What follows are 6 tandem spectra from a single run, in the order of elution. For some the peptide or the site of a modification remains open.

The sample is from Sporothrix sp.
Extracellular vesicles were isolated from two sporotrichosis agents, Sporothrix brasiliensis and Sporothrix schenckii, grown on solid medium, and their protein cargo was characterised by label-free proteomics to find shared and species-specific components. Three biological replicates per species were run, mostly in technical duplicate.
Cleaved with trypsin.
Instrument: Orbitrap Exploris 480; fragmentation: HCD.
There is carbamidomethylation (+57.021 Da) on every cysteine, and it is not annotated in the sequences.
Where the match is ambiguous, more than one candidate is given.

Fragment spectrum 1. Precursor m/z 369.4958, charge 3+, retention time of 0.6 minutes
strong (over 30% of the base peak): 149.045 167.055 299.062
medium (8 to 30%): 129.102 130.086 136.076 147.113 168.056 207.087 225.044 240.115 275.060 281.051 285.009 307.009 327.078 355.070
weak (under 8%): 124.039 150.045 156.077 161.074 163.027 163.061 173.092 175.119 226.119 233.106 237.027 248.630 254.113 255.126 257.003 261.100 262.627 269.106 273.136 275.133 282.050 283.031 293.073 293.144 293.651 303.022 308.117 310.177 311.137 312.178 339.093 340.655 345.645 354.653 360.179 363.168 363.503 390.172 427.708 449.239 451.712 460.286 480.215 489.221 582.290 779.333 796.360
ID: GM(+15.99)AGGMHHHR, tentative / GMAGGM(+15.99)HHHR, speculative
Same sequence; the site is what is uncertain.
Identified fragments (best match): y_1 175.12, y_2 312.18, y_3 449.24, y_4++ 293.65, y_8++ 451.71

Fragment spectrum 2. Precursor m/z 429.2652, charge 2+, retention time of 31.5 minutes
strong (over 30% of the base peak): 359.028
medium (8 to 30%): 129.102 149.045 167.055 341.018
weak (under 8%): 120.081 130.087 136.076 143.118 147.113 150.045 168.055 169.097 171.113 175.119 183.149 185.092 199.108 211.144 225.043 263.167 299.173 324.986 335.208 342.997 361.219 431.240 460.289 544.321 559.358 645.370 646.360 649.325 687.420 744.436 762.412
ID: LGQVVSVR, good
PTMs: none; Molecular formula: C37H68N12O11; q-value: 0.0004
Identified fragments: y_1 175.12, y_7 744.44, y_5 559.36, y_4 460.29, b_2 171.11, a_2 143.12, y_3 361.22, b_3 299.17, y_6 687.42, y_6-H2O++ 335.21

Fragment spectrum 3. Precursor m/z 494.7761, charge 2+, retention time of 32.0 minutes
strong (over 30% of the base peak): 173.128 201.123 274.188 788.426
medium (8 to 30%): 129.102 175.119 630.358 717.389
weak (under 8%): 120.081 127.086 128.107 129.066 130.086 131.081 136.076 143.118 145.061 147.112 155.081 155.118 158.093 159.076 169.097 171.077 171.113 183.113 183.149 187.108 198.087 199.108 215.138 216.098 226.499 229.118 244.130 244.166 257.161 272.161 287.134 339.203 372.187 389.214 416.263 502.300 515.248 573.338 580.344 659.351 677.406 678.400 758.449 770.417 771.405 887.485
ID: TVASGAIDVR, firm
PTMs: none; Molecular formula: C41H73N13O15; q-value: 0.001
Identified fragments: a_2 173.13, y_8 788.43, y_2 274.19, b_2 201.12, y_7 717.39, y_6 630.36, y_1 175.12, y_8-H2O 770.42, b_3 272.16, y_5 573.34, y_4 502.30, AS internal 159.08, ASGA internal 287.13, y_3 389.21, VA internal 171.11, VA-CO internal 143.12, a_3 244.17, y_1-NH3 158.09, ASG internal 216.10, AS-CO internal 131.08, y_8-NH3 771.41, ID internal 229.12, y_3-NH3 372.19, ASG-H2O internal 198.09, b_2-H2O 183.11, y_2-NH3 257.16, SG internal 145.06, GA internal 129.07

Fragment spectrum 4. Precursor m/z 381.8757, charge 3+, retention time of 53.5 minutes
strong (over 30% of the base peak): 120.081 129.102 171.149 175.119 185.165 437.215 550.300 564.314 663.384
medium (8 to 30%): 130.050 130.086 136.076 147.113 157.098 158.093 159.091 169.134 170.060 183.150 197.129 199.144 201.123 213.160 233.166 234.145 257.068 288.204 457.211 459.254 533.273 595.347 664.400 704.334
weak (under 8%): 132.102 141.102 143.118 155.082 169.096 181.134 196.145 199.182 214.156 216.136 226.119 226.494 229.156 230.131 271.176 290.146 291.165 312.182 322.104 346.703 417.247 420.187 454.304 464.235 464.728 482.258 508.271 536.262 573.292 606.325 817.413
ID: VVQLMNFHR, firm
PTMs: none; Molecular formula: C51H82N16O12S; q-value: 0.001
Identified fragments: a_2 171.15, imm F 120.08, y_1 175.12, y_3 459.25, y_5 704.33, b_2 199.14, y_1-NH3 158.09, y_6 817.41, y_4 573.29, y_7-NH3++ 464.73, y_2 312.18, b_2-H2O 181.13, y_3++ 230.13

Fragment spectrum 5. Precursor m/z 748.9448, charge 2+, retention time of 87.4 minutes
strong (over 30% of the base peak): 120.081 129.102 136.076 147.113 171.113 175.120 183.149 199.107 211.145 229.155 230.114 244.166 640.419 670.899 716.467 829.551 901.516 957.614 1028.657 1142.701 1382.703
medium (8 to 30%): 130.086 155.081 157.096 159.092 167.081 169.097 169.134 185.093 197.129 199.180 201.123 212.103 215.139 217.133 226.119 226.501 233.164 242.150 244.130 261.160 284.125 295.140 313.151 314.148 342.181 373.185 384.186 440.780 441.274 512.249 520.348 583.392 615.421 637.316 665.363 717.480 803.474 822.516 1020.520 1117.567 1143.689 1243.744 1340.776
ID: GVPTNAQLTLTLLR, firm
PTMs: none; Molecular formula: C66H117N19O20; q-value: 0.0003
Identified fragments: a_2 129.10, y_1 175.12, y_7 829.55, y_6 716.47, y_8 957.61, y_10 1142.70, y_12++ 670.90, y_9 1028.66, b_2 157.10, y_11 1243.74, PTNA internal 384.19, PTN internal 313.15, PTNAQ internal 512.25, NAQ internal 314.15, y_12 1340.78, y_5 615.42, PTN-H2O internal 295.14

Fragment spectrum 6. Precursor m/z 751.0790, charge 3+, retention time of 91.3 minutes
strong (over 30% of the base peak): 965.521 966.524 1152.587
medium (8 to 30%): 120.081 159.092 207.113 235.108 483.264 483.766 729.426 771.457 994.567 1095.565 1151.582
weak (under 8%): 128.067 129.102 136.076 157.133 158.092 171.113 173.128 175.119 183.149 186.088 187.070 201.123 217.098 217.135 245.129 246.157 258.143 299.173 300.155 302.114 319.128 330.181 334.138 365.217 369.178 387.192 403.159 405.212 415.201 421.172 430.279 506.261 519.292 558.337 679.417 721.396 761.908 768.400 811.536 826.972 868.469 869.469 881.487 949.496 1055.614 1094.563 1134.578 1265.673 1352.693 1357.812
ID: LATRPNDIIWDNLPLTAATR, good
PTMs: none; Molecular formula: C100H163N29O30; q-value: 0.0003
Identified fragments: y_7 729.43, b_9 994.57, imm W 159.09, y_1 175.12, b_8 881.49, b_7 768.40, y_3-NH3 330.18, y_5 519.29, a_2 157.13, b_13++ 761.91, y_1-NH3 158.09, y_7++ 365.22